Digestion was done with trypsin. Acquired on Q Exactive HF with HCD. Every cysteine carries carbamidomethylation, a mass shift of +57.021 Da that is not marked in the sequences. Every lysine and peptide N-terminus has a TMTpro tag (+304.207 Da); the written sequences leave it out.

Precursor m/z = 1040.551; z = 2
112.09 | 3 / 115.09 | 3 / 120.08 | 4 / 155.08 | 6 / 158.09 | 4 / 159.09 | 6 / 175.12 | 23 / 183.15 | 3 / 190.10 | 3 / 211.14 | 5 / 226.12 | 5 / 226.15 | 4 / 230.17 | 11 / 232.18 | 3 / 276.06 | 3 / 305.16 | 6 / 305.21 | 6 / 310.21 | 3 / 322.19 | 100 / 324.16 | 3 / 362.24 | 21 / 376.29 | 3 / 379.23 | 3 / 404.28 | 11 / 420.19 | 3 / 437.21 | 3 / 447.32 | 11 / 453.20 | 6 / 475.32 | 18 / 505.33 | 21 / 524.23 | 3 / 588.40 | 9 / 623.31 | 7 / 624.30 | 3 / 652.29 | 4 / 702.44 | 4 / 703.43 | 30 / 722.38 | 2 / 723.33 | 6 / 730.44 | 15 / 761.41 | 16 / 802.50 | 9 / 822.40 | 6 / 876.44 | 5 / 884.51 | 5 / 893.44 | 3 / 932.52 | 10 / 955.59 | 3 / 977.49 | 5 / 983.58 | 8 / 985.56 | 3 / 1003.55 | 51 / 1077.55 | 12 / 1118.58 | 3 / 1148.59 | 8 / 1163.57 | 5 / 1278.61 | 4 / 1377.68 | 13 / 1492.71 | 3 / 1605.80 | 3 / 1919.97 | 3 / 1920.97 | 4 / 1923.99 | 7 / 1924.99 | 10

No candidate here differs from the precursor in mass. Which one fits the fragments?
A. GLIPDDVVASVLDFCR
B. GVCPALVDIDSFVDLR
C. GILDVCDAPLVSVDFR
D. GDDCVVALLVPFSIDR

C, namely GILDVCDAPLVSVDFR. Matches (b and y ions) = 6 for A, 2 for B, 19 for C and 2 for D.

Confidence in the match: fairly high, 90%
Ions assigned:
112.09  Imm-R-NH3
120.08  Imm-F
158.09  y_1-NH3
175.12  y_1
183.15  int PL-CO
211.14  int PL
276.06  int CD
305.16  y_2-NH3
305.21  whole tag
310.21  int PLV
322.19  y_2
362.24  b_1
420.19  y_3-NH3
437.21  y_3
447.32  a_2
475.32  b_2
588.40  b_3
623.31  y_5
703.43  b_4
722.38  y_6
802.50  b_5
932.52  y_8
1003.55  y_9
1077.55  b_7
1118.58  y_10
1148.59  b_8
1278.61  y_11
1377.68  y_12
1492.71  y_13
1605.80  y_14